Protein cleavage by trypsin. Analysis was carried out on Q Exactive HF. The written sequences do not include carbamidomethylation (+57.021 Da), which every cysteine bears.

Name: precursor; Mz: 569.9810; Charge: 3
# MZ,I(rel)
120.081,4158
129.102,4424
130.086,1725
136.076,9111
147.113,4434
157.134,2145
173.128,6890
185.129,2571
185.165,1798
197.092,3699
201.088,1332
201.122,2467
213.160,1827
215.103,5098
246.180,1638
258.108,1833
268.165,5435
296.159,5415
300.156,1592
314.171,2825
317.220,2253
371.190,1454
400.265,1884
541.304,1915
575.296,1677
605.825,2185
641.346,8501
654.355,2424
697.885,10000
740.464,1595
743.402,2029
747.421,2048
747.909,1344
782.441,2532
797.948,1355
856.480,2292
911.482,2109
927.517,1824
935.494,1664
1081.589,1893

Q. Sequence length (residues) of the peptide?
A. Number of residues: 16.

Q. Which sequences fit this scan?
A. {"(ac)-ATVIAEGLEKAHEAVK": "99%"}

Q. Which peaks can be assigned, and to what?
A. 697.885 y13++, 641.346 y12++, 173.128 internal-TV-CO, 296.159 b3-H2O, 215.103 b2, 147.113 y1, 129.102 y1-H2O, 197.092 b2-H2O, 314.171 b3, 185.129 internal-IA, 782.441 y7, 201.122 internal-TV, 654.355 y6, 317.220 y3, 605.825 y11++, 157.134 internal-IA-CO, 911.482 y8, 747.421 y14++, 541.304 y10++, 1081.589 y10, 258.108 internal-AEG, 213.160 internal-VI, 185.165 internal-VI-CO, 130.086 y1-NH3, 246.180 y2, 300.156 internal-EGL, 371.190 internal-IAEG, 797.948 y15++, 201.088 internal-AE

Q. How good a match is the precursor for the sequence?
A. The computed m/z is 569.9807; the error is therefore +0.5 ppm.

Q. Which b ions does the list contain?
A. b2 and b3.